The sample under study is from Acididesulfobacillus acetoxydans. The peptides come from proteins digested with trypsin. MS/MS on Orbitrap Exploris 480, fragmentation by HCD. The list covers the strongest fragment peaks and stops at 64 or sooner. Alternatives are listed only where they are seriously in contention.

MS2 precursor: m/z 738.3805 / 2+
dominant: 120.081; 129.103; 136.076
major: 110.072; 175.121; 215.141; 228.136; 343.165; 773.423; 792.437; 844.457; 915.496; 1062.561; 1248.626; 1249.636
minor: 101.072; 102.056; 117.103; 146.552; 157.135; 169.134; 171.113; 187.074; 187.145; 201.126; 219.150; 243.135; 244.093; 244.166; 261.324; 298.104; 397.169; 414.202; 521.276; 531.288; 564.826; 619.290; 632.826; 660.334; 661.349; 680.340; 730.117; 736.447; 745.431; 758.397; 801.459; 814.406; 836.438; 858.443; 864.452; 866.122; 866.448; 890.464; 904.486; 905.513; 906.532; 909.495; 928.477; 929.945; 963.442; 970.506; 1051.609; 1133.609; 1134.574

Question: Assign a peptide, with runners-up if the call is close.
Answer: VQDAFAALEGELGR, 0.99

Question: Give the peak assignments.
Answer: 101.072 [imm. Q]; 102.056 [imm. E]; 120.081 [imm. F]; 175.121 [y1]; 228.136 [b2]; 343.165 [b3]; 397.169 [b4-NH3]; 414.202 [b4]; 531.288 [y5]; 660.334 [y6]; 680.340 [y13-NH3++]; 773.423 [y7]; 844.457 [y8]; 915.496 [y9]; 1062.561 [y10]; 1133.609 [y11]; 1248.626 [y12]; 1249.636 [y12 iso1]